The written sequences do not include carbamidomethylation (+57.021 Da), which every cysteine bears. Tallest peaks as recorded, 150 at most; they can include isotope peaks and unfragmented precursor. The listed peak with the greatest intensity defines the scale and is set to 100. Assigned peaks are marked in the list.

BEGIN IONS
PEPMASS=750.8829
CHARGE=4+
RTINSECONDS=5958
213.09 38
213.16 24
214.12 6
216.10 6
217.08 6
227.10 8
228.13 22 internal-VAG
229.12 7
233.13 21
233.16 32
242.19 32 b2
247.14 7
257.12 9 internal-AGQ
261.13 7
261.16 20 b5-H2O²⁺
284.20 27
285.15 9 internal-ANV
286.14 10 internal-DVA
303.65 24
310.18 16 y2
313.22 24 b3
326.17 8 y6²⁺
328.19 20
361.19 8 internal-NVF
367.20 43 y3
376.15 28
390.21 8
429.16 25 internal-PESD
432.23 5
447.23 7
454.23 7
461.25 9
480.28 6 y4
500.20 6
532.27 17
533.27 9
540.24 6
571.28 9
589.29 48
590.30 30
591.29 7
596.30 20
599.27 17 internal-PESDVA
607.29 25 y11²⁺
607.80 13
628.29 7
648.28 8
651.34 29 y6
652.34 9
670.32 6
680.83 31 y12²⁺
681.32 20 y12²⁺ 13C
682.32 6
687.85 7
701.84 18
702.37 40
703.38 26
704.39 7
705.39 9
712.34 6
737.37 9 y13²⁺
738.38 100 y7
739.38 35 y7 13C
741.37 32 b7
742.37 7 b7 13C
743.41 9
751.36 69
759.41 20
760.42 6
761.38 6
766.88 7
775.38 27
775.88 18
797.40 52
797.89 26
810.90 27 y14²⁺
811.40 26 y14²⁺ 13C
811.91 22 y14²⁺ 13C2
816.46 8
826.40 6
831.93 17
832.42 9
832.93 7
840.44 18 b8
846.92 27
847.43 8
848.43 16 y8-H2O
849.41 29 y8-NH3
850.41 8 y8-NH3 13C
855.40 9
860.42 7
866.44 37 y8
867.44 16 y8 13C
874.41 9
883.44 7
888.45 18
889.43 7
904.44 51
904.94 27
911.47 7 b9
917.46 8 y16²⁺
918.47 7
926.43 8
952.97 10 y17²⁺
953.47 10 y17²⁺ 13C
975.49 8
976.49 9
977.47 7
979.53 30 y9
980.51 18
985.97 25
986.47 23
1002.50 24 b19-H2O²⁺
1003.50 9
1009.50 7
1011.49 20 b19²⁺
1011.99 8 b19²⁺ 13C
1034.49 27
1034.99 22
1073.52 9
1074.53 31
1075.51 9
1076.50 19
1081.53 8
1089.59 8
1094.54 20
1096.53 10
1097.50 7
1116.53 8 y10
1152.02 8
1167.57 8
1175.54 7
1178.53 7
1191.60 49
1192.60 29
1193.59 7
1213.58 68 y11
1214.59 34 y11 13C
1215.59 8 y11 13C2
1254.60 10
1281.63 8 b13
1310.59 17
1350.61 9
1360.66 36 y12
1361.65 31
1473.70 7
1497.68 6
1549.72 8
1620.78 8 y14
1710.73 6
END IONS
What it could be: {"IKAPESDVAGQANVFIFPDLQSGNIGYK with a sodium ion in place of a proton (+21.982 Da); the site is not settled": 0.90}
Source protein: Phosphate acetyltransferase (pta, A0AAX1K515) | Location: 254-281 | Taxon: Streptococcus mutans

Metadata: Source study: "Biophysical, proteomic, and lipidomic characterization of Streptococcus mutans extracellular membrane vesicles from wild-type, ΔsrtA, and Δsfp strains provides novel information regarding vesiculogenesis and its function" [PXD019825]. The material is from Streptococcus mutans serotype C. The sample: material: cytoplasmic membrane; medium: Terleckyj defined medium; genotype: srtA deletion. Enzymatic digestion was performed using trypsin. Instrument = Q Exactive HF.